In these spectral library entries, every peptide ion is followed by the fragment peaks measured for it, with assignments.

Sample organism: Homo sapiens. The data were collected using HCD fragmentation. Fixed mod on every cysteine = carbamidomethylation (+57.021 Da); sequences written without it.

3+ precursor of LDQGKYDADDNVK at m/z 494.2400
- mz 110.072 intens 40
- mz 119.050 intens 4
- mz 120.082 intens 78
- mz 120.089 intens 4
- mz 129.103 intens 100 [y1-H2O]
- mz 130.087 intens 25 [y1-NH3]
- mz 133.062 intens 5
- mz 136.076 intens 42 [immonium Y]
- mz 141.104 intens 4
- mz 143.082 intens 4
- mz 147.114 intens 36 [y1]
- mz 165.103 intens 15
- mz 169.098 intens 5
- mz 171.151 intens 4
- mz 175.120 intens 6
- mz 179.083 intens 5
- mz 183.114 intens 16
- mz 186.124 intens 29 [GK internal]
- mz 187.072 intens 4 [DA internal]
- mz 197.093 intens 29
- mz 199.109 intens 4
- mz 201.124 intens 30 [a2]
- mz 225.088 intens 15
- mz 229.119 intens 13 [b2]
- mz 230.079 intens 6 [DN internal]
- mz 244.093 intens 6 [DQ internal]
- mz 246.183 intens 13 [y2]
- mz 259.109 intens 5
- mz 266.161 intens 4
- mz 276.135 intens 11
- mz 279.101 intens 5 [YD internal]
- mz 284.174 intens 7
- mz 288.205 intens 5
- mz 296.172 intens 4
- mz 345.108 intens 4 [DDN internal]
- mz 345.156 intens 6
- mz 360.226 intens 16 [y3]
- mz 363.167 intens 4
- mz 412.189 intens 4
- mz 432.225 intens 4
- mz 460.220 intens 4
- mz 461.260 intens 4
- mz 475.252 intens 25 [y4]
- mz 515.213 intens 4
- mz 535.256 intens 4
- mz 543.281 intens 4
- mz 562.770 intens 19 [y10^2+]
- mz 574.266 intens 7
- mz 575.249 intens 6
- mz 590.278 intens 22 [y5]
- mz 617.790 intens 30 [y11-H2O^2+]
- mz 618.287 intens 53 [y11-NH3^2+]
- mz 626.799 intens 14 [y11^2+]
- mz 661.316 intens 32 [y6]
- mz 666.795 intens 4
- mz 675.305 intens 5 [y12-H2O^2+]
- mz 675.806 intens 12 [y12-NH3^2+]
- mz 683.303 intens 4
- mz 684.310 intens 33 [y12^2+]
- mz 707.097 intens 6
- mz 760.345 intens 6
- mz 776.345 intens 40 [y7]
- mz 939.408 intens 56 [y8]
- mz 1124.539 intens 4 [y10]
P(correct): 0.99

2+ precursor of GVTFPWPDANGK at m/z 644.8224
- mz 120.081 intens 21 [immonium F]
- mz 125.071 intens 4
- mz 129.102 intens 22 [a2]
- mz 130.086 intens 2 [y1-NH3]
- mz 136.076 intens 7
- mz 141.066 intens 9
- mz 147.112 intens 7 [y1]
- mz 157.097 intens 16 [b2]
- mz 157.133 intens 5
- mz 158.092 intens 24 [AN-CO internal]
- mz 159.076 intens 8 [DA-CO internal]
- mz 159.092 intens 5 [immonium W]
- mz 177.102 intens 5
- mz 185.129 intens 2
- mz 186.087 intens 22 [AN internal]
- mz 187.071 intens 8 [DA internal]
- mz 203.118 intens 2
- mz 205.097 intens 2
- mz 213.123 intens 7
- mz 215.139 intens 7
- mz 221.128 intens 22 [TF-CO internal]
- mz 240.134 intens 53 [b3-H2O]
- mz 243.133 intens 11
- mz 249.123 intens 8 [TF internal]
- mz 254.149 intens 3
- mz 255.133 intens 7
- mz 256.144 intens 12 [PW-CO internal]
- mz 258.144 intens 36 [b3]
- mz 278.153 intens 5
- mz 282.145 intens 7
- mz 284.008 intens 5
- mz 284.139 intens 25 [PW internal]
- mz 299.171 intens 18
- mz 318.176 intens 5 [y3]
- mz 333.156 intens 4
- mz 342.181 intens 6
- mz 359.208 intens 9
- mz 375.167 intens 5
- mz 377.219 intens 5
- mz 387.202 intens 11 [b4-H2O]
- mz 389.215 intens 15 [y4]
- mz 392.196 intens 16
- mz 408.212 intens 3
- mz 442.716 intens 24 [y8^2+]
- mz 504.241 intens 2 [y5]
- mz 516.249 intens 5 [y9^2+]
- mz 528.257 intens 2 [FPWP internal]
- mz 539.266 intens 16
- mz 540.262 intens 3
- mz 567.263 intens 2
- mz 583.280 intens 7 [y6-H2O]
- mz 584.268 intens 11 [y6-NH3]
- mz 601.293 intens 100 [y6]
- mz 610.298 intens 14
- mz 773.366 intens 17
- mz 787.370 intens 16 [y7]
- mz 860.394 intens 36
- mz 866.413 intens 2 [y8-H2O]
- mz 867.404 intens 8 [y8-NH3]
- mz 884.424 intens 92 [y8]
- mz 971.423 intens 8
- mz 989.438 intens 34
- mz 1031.500 intens 8 [y9]
- mz 1102.522 intens 15
P(correct): 0.90